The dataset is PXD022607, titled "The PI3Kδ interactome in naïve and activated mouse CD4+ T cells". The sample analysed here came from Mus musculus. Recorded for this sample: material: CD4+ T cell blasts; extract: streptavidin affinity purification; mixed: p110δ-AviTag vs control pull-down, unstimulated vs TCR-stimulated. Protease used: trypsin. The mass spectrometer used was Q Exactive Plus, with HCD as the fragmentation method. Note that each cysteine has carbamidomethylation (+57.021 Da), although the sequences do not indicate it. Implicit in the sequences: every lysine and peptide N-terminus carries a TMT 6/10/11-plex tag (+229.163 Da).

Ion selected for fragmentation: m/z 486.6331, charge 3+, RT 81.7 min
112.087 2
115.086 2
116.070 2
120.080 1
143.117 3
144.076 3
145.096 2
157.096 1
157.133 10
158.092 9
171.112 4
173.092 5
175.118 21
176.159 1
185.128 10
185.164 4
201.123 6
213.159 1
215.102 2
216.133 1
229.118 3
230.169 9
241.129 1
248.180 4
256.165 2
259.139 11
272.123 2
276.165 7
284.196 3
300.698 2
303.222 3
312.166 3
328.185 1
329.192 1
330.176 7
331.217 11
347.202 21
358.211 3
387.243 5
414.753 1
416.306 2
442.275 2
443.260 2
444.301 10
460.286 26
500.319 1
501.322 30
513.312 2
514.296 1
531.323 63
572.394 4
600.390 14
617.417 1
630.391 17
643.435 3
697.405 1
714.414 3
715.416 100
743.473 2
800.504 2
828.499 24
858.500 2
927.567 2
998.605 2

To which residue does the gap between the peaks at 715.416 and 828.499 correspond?
For a gap of 113.083, the match is leucine or isoleucine (L/I), with residue mass 113.084.

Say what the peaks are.
175.12: y(1) +R; 276.17: y(2) +T; 347.20: y(3) +A; 460.29: y(4) +L; 531.32: y(5) +A; 630.39: y(6) +V; 743.47: y(7) +L; 858.50: y(8) +D; 331.22: b(1) +T; 444.30: b(2) +L; 501.32: b(3) +G; 600.39: b(4) +V; 715.42: b(5) +D; 828.50: b(6) +L; 927.57: b(7) +V; 998.61: b(8) +A; 158.09: y(1)-NH3; 259.14: y(2)-NH3; 329.19: y(3)-H2O; 330.18: y(3)-NH3; 442.28: y(4)-H2O; 443.26: y(4)-NH3; 513.31: y(5)-H2O; 514.30: y(5)-NH3; 697.41: b(5)-H2O; 303.22: a(1); 416.31: a(2); 572.39: a(4); 800.50: a(6); 143.12: int(LG-CO); 145.10: int(AT-CO); 157.10: int(GV); 157.13: int(AL-CO); 171.11: int(LG); 173.09: int(AT); 185.13: int(AL); 185.16: int(LV-CO); 201.12: int(DL-CO); 213.16: int(LV); 215.10: int(VD); 229.12: int(DL); 256.17: int(ALA); 272.12: int(GVD); 284.20: int(LVA); 328.19: int(VDL); 112.09: R-NH3 immonium; 230.17: intact tag

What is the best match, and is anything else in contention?
TLGVDLVALATR
Assignment confidence: very strong

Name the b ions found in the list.
b1, b2, b3, b4, b5, b6, b7 and b8.

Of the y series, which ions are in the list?
y1, y2, y3, y4, y5, y6, y7 and y8.

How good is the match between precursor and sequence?
Theoretical m/z = 486.6345, thus error = -2.8 ppm.

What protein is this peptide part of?
Multifunctional protein CAD (Cad, B2RQC6), residues 1229 to 1240.